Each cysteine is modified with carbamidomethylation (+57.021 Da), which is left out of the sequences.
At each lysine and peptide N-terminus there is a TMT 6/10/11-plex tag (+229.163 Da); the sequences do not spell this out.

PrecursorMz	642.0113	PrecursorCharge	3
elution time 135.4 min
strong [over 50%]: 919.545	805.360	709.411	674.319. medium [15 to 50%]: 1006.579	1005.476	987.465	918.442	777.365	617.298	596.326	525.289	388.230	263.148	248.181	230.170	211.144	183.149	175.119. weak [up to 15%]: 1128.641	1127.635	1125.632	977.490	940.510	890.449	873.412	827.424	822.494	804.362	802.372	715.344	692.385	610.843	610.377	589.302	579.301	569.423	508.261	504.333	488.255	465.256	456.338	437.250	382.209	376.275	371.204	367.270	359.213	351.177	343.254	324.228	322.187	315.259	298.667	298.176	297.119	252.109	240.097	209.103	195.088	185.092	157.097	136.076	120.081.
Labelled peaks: {"157.097": "int. GV", "175.119": "y1", "183.149": "int. PI-CO", "185.092": "int. SP", "195.088": "int. HG", "209.103": "int. AH", "211.144": "int. PI", "230.170": "intact tag", "252.109": "int. HGG", "263.148": "y5 2+", "298.176": "int. LSP", "298.667": "y6 2+", "322.187": "int. LAH", "324.228": "int. PIL", "351.177": "int. HGGV", "359.213": "b1", "371.204": "y4-NH3", "388.230": "y4", "488.255": "b2", "508.261": "y5-NH3", "525.289": "y5", "579.301": "y6-NH3", "589.302": "a3", "596.326": "y6", "617.298": "b3", "674.319": "b4", "692.385": "y7-NH3", "709.411": "y7", "777.365": "a5", "805.360": "b5", "822.494": "y8", "890.449": "a6", "918.442": "b6", "919.545": "y9", "987.465": "b7-H2O", "1005.476": "b7", "1006.579": "y10"}
Best match: EEEGMLSPILAHGGVR [high]
Modifications: only the fixed ones; Formula: C80[13C]4H139N22[15N]O26S; Calculated mass: 1923.0087 Da; Mass error: +1.8 ppm; Share of listed intensity explained: 80%; Bond coverage: 13 of 15; Species: Homo sapiens

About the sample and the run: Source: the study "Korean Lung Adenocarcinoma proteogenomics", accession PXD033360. The analysed material came from Homo sapiens. Recorded for this sample: material: lung tissue; clinical group: never-smoker lung adenocarcinoma without EGFR or ALK alteration; extract: tryptic peptides, high-pH reversed-phase fraction, global proteome; fraction: 5. Proteolysis was carried out with trypsin. Setup: Q Exactive, HCD.